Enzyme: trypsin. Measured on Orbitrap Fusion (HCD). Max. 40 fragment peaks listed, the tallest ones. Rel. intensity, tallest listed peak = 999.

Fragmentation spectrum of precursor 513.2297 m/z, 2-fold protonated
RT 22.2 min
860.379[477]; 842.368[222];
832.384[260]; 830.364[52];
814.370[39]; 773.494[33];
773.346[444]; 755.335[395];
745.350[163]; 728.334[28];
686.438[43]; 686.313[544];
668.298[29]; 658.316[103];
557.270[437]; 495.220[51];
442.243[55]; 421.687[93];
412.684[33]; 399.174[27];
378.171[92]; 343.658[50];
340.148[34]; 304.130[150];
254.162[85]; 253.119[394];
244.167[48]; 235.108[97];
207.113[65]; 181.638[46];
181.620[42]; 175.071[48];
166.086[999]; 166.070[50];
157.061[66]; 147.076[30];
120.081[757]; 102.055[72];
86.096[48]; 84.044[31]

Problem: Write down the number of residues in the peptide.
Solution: Number of residues: 9.

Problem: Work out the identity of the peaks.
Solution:
- y(1) +F, 166.086
- y(2) +S, 253.119
- y(3) +S, 340.148
- b(2) +RP, 254.162
- b(4) +ST, 442.243
- b(5) +D, 557.270
- b(6) +E, 686.313
- b(6)²⁺, 343.658
- b(7) +S, 773.346
- b(8) +S, 860.379
- y(2)-H2O, 235.108
- b(6)-H2O, 668.298
- b(7)-H2O, 755.335
- b(7)-H2O²⁺, 378.171
- b(8)-H2O, 842.368
- b(8)-H2O²⁺, 421.687
- a(6), 658.316
- a(7), 745.350
- a(8), 832.384
- internal-SS-CO, 147.076
- internal-SS-H2O, 157.061
- internal-SS, 175.071
- immonium E-H2O, 84.044
- immonium E, 102.055
- immonium F, 120.081

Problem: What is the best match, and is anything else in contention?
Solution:
#1 RPSTDESSF	0.99

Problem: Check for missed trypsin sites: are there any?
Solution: No missed sites.

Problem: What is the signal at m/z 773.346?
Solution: The ion observed at m/z 773.346 is b(7). It represents the first 7 residues (RPSTDES), charge 1+.